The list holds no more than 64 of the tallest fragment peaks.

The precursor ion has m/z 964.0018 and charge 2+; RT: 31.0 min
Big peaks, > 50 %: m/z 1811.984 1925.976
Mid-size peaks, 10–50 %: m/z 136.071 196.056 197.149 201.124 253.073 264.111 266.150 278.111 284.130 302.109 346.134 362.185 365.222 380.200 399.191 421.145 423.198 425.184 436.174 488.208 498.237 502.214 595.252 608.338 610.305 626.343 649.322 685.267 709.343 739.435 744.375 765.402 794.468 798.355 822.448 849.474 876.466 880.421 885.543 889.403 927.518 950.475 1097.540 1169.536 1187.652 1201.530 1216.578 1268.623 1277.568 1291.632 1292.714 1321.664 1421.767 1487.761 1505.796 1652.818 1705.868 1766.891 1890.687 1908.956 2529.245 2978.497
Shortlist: {"LPNPSVDVKGIGDELYNP": 0.90}
Chemical formula: C86H135N21O29; Calculated mass: 1925.9735 Da; Error: +8.1 ppm; Explained intensity: 22%; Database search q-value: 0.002; Species: Homo sapiens; Observed mass: 1925.989 Da
Fragment assignments:
* 608.338 = b6
* 744.375 = y14-H2O++
* 794.468 = a8
* 822.448 = b8
* 849.474 = b16++
* 1187.652 = y11-NH3
* 1292.714 = b13
* 1421.767 = b14
* 1487.761 = y14-H2O
* 1505.796 = y14
* 1811.984 = b17

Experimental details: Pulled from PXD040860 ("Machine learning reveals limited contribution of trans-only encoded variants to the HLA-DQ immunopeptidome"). Organism of origin: Homo sapiens. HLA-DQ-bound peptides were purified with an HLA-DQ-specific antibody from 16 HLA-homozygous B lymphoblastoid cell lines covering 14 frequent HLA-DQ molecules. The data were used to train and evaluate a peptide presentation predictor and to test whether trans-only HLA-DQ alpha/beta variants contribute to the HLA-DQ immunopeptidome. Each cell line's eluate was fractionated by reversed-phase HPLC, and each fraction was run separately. The analysis was done without digesting the sample with a protease. The instrument used was TripleTOF 5600.